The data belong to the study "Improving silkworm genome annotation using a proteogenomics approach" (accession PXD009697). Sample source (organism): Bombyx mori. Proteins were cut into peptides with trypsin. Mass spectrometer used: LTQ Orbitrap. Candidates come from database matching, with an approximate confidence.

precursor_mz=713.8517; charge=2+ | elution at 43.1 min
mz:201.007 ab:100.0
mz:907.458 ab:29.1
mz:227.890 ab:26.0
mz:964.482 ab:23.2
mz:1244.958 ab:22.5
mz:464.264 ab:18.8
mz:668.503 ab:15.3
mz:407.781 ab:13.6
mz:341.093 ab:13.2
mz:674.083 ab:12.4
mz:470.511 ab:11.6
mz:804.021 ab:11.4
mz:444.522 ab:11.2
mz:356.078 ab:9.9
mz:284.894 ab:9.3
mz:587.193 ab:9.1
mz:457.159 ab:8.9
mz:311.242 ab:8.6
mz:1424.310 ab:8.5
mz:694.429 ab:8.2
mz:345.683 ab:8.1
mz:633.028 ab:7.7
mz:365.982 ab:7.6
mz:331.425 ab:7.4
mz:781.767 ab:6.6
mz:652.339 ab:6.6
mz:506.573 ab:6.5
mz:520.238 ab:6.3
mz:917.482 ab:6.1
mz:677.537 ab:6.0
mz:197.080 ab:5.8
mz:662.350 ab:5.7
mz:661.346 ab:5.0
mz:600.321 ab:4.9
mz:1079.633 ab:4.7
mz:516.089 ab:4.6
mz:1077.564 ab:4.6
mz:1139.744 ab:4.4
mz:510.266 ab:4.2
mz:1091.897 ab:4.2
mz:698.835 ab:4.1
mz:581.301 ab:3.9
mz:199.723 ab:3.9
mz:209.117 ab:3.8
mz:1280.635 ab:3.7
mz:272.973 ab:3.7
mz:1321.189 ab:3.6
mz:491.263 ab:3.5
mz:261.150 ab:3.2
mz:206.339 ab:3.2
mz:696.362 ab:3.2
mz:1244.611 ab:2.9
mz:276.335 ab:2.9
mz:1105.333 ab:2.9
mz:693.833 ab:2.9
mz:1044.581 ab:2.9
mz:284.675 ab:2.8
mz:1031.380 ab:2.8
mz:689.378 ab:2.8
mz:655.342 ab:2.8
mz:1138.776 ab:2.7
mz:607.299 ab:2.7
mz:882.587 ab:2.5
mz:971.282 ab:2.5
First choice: GYELGPSAAASFTR - 0.90
Modified residues: none | Elemental formula: C63H95N17O21 | Mass error: +0.0 ppm | Intensity explained: 14% | Bonds covered: 6 of 13 | Observed mass: 1425.689 Da | Cleavage: one end was not made by the enzyme | Order not fixed by the main ion series: G1-E3, P6-A8, S11-R14
What each peak is:
510.266  y_4
520.238  b_5
581.301  y_5
652.339  y_6
907.458  y_9
964.482  y_10
1077.564  y_11